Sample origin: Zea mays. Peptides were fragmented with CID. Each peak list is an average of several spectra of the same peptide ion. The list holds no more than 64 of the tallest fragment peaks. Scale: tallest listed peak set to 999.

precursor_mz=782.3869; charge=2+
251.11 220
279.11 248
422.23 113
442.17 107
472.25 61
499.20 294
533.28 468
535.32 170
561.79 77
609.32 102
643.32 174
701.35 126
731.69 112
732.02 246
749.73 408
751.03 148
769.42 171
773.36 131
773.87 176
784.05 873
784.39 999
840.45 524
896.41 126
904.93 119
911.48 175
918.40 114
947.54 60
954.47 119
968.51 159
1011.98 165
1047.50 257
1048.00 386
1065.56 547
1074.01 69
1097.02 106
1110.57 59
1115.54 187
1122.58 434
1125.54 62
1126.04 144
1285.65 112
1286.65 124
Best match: MFYGPGAAYALFAGK
Certainty: near certain, 99%
Elemental formula: C76H106N16O18S | Monoisotopic mass: 1562.7592 Da | Backbone bonds with an ion: 9 of 14
Matched peaks:
1065.56: y11
840.45: y8
533.28: y11++
1122.58: y12
499.20: b4
279.11: b2
251.11: a2
773.87: prec-H2O++ iso1
911.48: y9
643.32: y13++
769.42: y7
535.32: y5
968.51: y10
773.36: prec-H2O++
1286.65: y13 iso1
422.23: y4
1285.65: y13
442.17: b3
561.79: y12++